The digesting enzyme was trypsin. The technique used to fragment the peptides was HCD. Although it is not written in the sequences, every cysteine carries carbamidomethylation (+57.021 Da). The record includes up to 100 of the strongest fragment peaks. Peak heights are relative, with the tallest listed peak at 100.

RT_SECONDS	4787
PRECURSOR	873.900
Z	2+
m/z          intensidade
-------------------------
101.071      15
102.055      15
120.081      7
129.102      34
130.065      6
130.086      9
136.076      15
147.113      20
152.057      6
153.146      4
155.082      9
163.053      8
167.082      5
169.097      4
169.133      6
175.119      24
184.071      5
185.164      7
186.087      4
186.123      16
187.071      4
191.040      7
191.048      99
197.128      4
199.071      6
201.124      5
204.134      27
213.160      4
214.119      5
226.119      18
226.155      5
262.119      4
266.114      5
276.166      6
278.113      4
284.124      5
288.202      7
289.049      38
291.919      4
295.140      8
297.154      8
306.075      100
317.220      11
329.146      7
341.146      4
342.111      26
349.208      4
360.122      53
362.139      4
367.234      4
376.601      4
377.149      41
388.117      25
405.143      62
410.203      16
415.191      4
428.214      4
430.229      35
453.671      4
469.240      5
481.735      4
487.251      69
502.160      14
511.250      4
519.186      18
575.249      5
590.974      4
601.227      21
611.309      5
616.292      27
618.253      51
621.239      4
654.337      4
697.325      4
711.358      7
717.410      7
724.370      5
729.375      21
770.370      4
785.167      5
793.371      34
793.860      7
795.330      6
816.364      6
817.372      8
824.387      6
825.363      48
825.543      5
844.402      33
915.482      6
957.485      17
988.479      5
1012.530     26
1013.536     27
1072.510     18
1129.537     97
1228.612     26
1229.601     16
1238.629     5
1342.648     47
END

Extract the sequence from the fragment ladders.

The precursor's neutral mass is 1745.785 Da, given m/z 873.900 and charge 2+.

y series | from C-terminus | start H2O + H+ (19.018):
y1 147.113: +128.095 = K
y2 204.134: +57.021 = G
y4 430.229: +226.095 = perhaps E + P (order unknown)
y5 487.251: +57.022 = G
y6 616.292: +129.041 = E
y7 729.375: +113.083 = L/I
y8 844.402: +115.027 = D
y9 957.485: +113.083 = L/I
y10 1072.510: +115.025 = D
y11 1129.537: +57.027 = G
y12 1228.612: +99.075 = V
y13 1342.648: +114.036 = N
Final y -> MH+: 404.14 = a gap, not read here

The b series is read from the N-terminus and starts from a proton (1.007):
b1 191.048: +190.041 = M(+15.99) with the terminal +43.01
b2 306.075: +115.027 = D
b3 405.143: +99.068 = V
b4 519.186: +114.043 = N
b5 618.253: +99.067 = V

Putting the steps together: [+43.0058]-M[+15.9949]DVNVGDLDLEG<gap 226.095>GK. This is not a full sequence. L stands for leucine or isoleucine, which have the same mass.

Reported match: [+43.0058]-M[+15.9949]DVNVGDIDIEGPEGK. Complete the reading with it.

Gap 226.095 -> PE (226.095)
The peptide's calculated mass is 1745.778 Da.

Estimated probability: 99%
Explained peaks: 102.055 imm. E | 129.102 y1-H2O | 130.086 y1-NH3 | 147.113 y1 | 155.082 internal GP | 163.053 a1 | 186.123 y2-H2O | 187.071 internal EG | 191.048 b1 | 204.134 y2 | 214.119 internal VN | 266.114 internal EGP-H2O | 284.124 internal EGP | 306.075 b2 | 329.146 internal DVN | 341.146 b3-CH4SO | 377.149 a3 | 405.143 b3 | 428.214 internal DVNV | 430.229 y4 | 469.240 y5-H2O | 487.251 y5 | 502.160 b4-NH3 | 519.186 b4 | 601.227 b5-NH3 | 616.292 y6 | 618.253 b5 | 729.375 y7 | 844.402 y8 | 957.485 y9 | 1072.510 y10 | 1129.537 y11 | 1228.612 y12 | 1342.648 y13